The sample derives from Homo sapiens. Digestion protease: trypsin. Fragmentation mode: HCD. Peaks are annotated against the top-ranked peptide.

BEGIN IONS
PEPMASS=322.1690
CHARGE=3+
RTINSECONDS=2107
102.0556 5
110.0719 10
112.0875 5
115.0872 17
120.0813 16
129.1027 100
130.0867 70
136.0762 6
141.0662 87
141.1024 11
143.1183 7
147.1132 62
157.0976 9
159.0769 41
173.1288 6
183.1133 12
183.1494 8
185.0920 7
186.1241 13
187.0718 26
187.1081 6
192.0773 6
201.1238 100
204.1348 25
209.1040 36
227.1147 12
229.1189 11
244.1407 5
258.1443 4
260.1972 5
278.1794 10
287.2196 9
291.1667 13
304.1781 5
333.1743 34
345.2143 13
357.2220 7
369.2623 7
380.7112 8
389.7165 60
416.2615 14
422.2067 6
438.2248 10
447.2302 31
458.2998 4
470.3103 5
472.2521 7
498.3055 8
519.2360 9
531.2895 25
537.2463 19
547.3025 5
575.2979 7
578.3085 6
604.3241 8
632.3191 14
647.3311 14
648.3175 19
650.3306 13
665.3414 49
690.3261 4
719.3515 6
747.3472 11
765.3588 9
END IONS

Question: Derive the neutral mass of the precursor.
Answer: 963.485 Da, the result of (m/z minus 1.00728) times 3.

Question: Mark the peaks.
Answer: y1 = 147.1132; y2 = 204.1348; y3 = 291.1667; y4 = 422.2067; y5 = 578.3085; y6 = 665.3414; y6++ = 333.1743; y7++ = 389.7165; y8++ = 447.2302; b2 = 187.0718; y1-H2O = 129.1027; y1-NH3 = 130.0867; y2-H2O = 186.1241; y2-NH3 = 187.1081; y6-H2O = 647.3311; y6-NH3 = 648.3175; y7-H2O++ = 380.7112; y8-H2O++ = 438.2248; a2 = 159.0769; int. LS-CO = 173.1288; int. LS-H2O = 183.1133; int. LS = 201.1238; int. DL = 229.1189; int. SR = 244.1407; int. DLSR = 472.2521; imm. R-NH3 = 112.0875

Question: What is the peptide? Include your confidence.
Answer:
1) ADLSRMSGK (0.99)

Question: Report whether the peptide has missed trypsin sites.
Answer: The sequence shows 1: after R5.

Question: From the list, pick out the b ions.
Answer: b2.

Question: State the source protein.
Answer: Serpin H1 (SERPINH1, P50454), residues 335 to 343.

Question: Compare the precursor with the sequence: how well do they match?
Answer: The calculated value is m/z 322.1675, and the resulting error is +4.6 ppm.